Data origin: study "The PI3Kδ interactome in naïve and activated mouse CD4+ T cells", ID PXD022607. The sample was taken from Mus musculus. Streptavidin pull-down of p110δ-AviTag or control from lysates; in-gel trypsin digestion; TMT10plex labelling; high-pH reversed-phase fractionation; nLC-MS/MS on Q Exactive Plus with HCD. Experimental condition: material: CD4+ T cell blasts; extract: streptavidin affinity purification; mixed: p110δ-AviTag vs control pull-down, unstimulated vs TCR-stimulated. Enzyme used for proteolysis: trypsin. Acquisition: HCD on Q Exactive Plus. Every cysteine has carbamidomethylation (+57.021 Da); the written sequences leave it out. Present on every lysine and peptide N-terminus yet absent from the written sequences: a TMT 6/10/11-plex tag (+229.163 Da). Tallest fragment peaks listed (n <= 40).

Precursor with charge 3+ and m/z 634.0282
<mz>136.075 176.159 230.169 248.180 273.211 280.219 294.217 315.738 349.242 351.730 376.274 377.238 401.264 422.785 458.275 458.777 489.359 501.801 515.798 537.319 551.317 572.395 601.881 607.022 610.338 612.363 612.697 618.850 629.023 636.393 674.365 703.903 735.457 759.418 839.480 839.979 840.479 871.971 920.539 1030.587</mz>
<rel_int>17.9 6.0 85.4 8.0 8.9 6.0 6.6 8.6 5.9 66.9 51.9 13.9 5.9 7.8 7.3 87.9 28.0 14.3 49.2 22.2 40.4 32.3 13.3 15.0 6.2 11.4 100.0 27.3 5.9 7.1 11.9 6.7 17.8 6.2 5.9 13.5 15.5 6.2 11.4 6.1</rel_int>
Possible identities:
1. KDVDNAYM(+15.99)IK [confident, 99%]
Formula: C76[13C]12H145N16[15N]3O24S | Monoisotopic mass: 1899.0744 Da | Share of listed intensity explained: 71% | Backbone bonds with an ion: 9 of 9 | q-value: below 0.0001 | Source protein: Keratin, type II cytoskeletal 2 epidermal (KRT2, P35908) | Residues whose order the peaks leave open: none
Marked peaks: {"immonium Y": 136.075, "intact tag": 230.169, "b1++": 294.217, "b2++": 351.730, "y1+": 376.274, "b3++": 401.264, "b4++": 458.777, "y2+": 489.359, "b5++": 515.798, "b6++": 551.317, "y3-CH4SO+": 572.395, "prec-CH4SO+++": 612.697, "y3+": 636.393, "y4-CH4SO+": 735.457, "y6-CH4SO+": 920.539, "b5+": 1030.587}